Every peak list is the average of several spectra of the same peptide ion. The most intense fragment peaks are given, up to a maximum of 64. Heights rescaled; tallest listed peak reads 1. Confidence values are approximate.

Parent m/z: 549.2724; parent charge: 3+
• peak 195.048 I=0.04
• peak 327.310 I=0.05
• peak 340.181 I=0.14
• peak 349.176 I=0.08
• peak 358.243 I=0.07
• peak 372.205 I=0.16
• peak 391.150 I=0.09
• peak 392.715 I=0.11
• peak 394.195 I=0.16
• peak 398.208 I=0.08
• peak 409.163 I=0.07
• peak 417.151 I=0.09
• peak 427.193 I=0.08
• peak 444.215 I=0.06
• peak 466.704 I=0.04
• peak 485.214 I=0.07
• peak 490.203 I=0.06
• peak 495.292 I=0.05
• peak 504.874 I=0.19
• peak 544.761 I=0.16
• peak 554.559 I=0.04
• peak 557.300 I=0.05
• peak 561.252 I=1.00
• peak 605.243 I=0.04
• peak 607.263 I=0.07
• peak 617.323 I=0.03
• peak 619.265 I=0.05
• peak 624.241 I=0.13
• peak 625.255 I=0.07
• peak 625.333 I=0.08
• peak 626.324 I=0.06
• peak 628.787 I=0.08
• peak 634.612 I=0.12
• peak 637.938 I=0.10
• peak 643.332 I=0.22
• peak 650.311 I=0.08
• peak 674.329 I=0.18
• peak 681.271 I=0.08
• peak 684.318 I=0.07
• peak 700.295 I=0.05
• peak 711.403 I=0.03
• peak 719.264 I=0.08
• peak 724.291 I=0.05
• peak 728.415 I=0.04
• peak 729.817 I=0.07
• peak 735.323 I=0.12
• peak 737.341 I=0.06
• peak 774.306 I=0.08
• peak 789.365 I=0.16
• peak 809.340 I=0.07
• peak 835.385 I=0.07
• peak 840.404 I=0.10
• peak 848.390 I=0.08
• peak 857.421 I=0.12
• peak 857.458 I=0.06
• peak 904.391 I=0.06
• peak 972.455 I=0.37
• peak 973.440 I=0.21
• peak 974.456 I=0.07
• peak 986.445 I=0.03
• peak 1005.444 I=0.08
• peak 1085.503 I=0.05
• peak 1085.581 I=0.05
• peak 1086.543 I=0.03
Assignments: 561.252 y5, 972.455 b10, 643.332 b7, 674.329 y6, 789.365 y7, 857.421 b9, 840.404 b9-NH3, 417.151 int. SVDD, 349.176 y3, 625.333 b7-H2O, 684.318 b14-NH3^2, 904.391 y8, 626.324 b7-NH3, 1085.503 b11, 986.445 y9-NH3
Ranking: {"KAPATSSVDDLPDSSR": "90%"}
Molecular formula: C67H112N20O28
Theoretical neutral mass: 1644.7955 Da
Bond coverage: 6 of 15
Residues whose order the peaks leave open: K1-S7, P12-D13, S14-R16

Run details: Organism of origin: Zea mays. The data were collected using CID fragmentation.